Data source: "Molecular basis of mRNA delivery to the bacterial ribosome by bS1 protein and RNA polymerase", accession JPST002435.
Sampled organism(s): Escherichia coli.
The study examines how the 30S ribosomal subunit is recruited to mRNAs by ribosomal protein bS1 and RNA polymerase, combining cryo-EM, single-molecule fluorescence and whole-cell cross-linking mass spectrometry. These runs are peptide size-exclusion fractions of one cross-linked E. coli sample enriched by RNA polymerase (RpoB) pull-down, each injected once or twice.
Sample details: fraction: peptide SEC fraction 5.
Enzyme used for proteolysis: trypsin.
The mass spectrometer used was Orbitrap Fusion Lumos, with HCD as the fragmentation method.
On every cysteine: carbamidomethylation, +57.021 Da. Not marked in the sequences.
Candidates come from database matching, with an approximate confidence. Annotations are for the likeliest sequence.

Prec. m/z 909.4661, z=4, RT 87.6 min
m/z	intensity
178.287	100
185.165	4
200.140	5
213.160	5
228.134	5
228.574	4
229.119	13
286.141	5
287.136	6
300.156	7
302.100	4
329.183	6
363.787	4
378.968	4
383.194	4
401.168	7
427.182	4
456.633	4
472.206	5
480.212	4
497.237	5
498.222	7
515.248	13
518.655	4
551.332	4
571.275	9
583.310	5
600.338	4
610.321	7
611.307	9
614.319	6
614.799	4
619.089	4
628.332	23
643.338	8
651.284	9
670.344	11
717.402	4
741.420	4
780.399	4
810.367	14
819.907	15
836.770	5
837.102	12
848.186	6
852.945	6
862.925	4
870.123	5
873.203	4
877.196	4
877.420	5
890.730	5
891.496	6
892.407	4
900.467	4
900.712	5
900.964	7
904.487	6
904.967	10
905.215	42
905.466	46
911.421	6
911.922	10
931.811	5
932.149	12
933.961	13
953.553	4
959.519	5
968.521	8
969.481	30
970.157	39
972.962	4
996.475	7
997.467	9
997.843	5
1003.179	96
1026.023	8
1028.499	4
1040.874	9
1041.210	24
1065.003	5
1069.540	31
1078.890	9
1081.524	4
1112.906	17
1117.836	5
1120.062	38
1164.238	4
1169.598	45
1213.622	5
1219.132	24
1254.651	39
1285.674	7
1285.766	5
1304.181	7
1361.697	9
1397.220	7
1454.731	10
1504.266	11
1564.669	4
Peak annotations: int(IV-CO) (185.165) | int(NI-CO) (200.140) | int(IV) (213.160) | int(NI) (228.134) | b2 (229.119) | int(VDA) (286.141) | int(ATN) (287.136) | b3 (300.156) | int(DAD) (302.100) | int(TNI) (329.183) | b4-H2O (383.194) | int(VDAD) (401.168) | b5-H2O (497.237) | b5-NH3 (498.222) | b5 (515.248) | a6 (600.338) | b6-H2O (610.321) | b6-NH3 (611.307) | b6 (628.332) | y11 2+ (643.338) | y6 (717.402) | y14 2+ (819.907) | y23 3+ (836.770) | y23 3+ M+1 (837.102) | y15 2+ (877.420) | p-H2O 4+ (904.967) | p-NH3 4+ (905.215) | p-NH3 4+ M+1 (905.466) | y26 3+ (931.811) | y26 3+ M+1 (932.149) | y16 2+ (933.961) | y17 2+ (969.481) | y27 3+ (970.157) | y28 3+ (1003.179) | y18 2+ (1026.023) | b10 (1028.499) | y29 3+ (1040.874) | y29 3+ M+1 (1041.210) | y19 2+ (1069.540) | y30 3+ (1078.890) | y20 2+ (1120.062) | y21 2+ (1169.598) | y22 2+ (1219.132) | y23 2+ (1254.651) | y11 (1285.674) | y24 2+ (1304.181) | y25 2+ (1361.697) | y26 2+ (1397.220) | y27 2+ (1454.731) | y28 2+ (1504.266)
Proposed peptides: {"LDATNIVDADVAVVTSIALDHTDWLGPDRESIGR": "very high, 99%"}
Formula: C157H252N44O55
Theoretical neutral mass: 3633.8275 Da
Explained intensity: 67%
Cleavages seen: 21 of 33
From protein: Dihydrofolate synthase/folylpolyglutamate synthase (folC, P08192)
Organism: Escherichia coli
Observed mass: 3633.835 Da
Order not fixed by the main ion series: L1-D2, H21-D23, W24-D28, R29-R34